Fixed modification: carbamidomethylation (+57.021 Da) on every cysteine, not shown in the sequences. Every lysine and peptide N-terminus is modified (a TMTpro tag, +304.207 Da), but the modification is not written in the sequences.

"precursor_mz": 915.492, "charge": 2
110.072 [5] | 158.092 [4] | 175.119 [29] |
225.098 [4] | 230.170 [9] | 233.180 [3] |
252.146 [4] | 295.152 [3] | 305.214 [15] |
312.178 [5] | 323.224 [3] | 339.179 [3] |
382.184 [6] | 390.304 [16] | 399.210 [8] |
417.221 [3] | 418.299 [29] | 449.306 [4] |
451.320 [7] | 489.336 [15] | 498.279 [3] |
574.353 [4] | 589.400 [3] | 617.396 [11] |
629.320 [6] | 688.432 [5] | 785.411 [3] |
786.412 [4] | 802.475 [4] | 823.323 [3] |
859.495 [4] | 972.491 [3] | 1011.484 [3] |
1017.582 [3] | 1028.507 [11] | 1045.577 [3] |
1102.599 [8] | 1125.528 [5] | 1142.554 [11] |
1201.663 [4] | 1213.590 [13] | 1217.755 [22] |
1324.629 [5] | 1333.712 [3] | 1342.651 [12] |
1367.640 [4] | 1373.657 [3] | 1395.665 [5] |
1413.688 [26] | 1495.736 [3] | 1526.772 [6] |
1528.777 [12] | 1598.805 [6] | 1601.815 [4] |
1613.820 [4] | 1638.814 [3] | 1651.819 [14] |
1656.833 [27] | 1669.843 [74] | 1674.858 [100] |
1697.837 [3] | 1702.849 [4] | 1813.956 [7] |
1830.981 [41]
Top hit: LAQANGWGVMVSHR (confidence 99%)
PTMs: only the fixed ones | Chemical formula: C74[13C]7H129N23[15N]2O21S | Intensity explained: 36% | Backbone bonds with an ion: 13 of 13 | Source protein: Alpha-enolase (ENO1, P06733) | Location: 359-372
Annotated peaks:
175.119 → y1
312.178 → y2
399.210 → y3
498.279 → y4
629.320 → y5
785.411 → y7
1028.507 → y9
1142.554 → y10
1213.590 → y11
418.299 → b1
489.336 → b2
617.396 → b3
688.432 → b4
802.475 → b5
859.495 → b6
1045.577 → b7
1102.599 → b8
1201.663 → b9
158.092 → y1-NH3
295.152 → y2-NH3
382.184 → y3-NH3
1011.484 → y9-NH3
1125.528 → y10-NH3
1324.629 → y12-NH3
1395.665 → y13-NH3
390.304 → a1
589.400 → a3
1017.582 → a7
110.072 → imm H
305.214 → tag ion

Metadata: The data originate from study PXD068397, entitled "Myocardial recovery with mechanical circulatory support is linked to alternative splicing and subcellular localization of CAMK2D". This sample is of Homo sapiens origin. The protease used was trypsin. The measurements were made on Q Exactive HF-X. Processing: isotope clusters collapsed and converted to charge 1; other peaks left as measured.